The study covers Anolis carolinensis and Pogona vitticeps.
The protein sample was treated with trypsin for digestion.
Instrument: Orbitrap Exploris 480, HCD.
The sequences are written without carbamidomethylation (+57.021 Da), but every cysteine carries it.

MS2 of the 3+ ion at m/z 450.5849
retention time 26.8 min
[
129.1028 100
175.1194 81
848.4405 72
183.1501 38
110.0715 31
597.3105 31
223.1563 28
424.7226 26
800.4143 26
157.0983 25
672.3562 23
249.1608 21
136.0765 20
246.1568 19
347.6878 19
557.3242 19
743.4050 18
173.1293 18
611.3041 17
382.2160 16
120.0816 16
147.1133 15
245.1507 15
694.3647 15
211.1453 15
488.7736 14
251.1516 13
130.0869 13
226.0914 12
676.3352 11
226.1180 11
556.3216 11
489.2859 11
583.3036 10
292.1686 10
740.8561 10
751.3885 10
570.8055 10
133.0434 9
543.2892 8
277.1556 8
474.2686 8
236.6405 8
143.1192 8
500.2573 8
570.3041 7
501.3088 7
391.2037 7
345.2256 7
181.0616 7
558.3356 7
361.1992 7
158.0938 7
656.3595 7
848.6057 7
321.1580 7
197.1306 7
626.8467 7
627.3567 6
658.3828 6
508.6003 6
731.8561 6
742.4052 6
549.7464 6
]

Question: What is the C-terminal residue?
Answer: Arginine, written R.

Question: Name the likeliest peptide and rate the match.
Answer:
* PIYKPGPPNNPR (confidence 0.99)

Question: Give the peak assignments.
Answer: Imm-Y (136.0765), y1-NH3 (158.0938), y1 (175.1194), a2 (183.1501), b2 (211.1453), y6++ (347.6878), y8++ (424.7226), y9++ (488.7736), y4 (500.2573), y10++ (570.3041), y10++ M+1 (570.8055), y5 (597.3105), y11++ (626.8467), y6 (694.3647), y7 (751.3885), y8 (848.4405)

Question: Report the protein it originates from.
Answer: Titin (TTN, A0ABM5EUM0, Pogona vitticeps), residues 24908 to 24919.

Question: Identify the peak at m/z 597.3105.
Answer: For m/z 597.3105, the assignment is y5: the last 5 residues (PNNPR), charge 1+.

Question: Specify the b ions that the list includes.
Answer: b2.

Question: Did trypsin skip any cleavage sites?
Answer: None.